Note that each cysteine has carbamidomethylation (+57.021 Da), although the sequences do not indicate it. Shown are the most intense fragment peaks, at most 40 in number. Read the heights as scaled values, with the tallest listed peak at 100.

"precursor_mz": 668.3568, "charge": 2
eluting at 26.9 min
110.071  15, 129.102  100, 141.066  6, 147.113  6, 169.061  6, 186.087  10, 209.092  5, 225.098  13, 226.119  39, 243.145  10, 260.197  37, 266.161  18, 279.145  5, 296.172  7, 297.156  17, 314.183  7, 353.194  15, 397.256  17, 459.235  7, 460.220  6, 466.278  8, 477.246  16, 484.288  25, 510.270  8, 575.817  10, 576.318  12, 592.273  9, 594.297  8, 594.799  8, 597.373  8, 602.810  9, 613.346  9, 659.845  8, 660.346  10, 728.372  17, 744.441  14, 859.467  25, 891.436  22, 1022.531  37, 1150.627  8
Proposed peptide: ANKYDFISHKL [secure, 99%]
Modified residues: none | Molecular formula: C62H94N16O17 | Calculated mass: 1334.6983 Da | Backbone bonds with an ion: 9 of 10 | Neutral mass: 1334.699 Da
Peak identities: [(1022.531, "y8"), (260.197, "y2"), (859.467, "y7"), (484.288, "y4"), (266.161, "internal HK"), (297.156, "b3-17"), (397.256, "y3"), (477.246, "b4"), (110.071, "imm(H)"), (353.194, "internal SHK"), (744.441, "y6"), (225.098, "internal SH"), (576.318, "y9^2+ M+1"), (186.087, "b2"), (243.145, "internal NK"), (660.346, "precursor-17^2+ M+1"), (575.817, "y9^2+"), (602.810, "b10^2+"), (592.273, "b5"), (1150.627, "y9"), (659.845, "precursor-17^2+"), (594.799, "b10-17^2+ M+1"), (597.373, "y5"), (594.297, "b10-17^2+"), (466.278, "y4-18"), (314.183, "b3"), (296.172, "b3-18"), (459.235, "b4-18"), (460.220, "b4-17"), (169.061, "b2-17")]

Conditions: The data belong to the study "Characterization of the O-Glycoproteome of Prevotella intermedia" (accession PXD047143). The sample was obtained from Prevotella intermedia ATCC 25611 = DSM 20706. Experimental condition: strain: ATCC 25611. Cleavage enzyme: trypsin. MS/MS acquired on Orbitrap Fusion Lumos.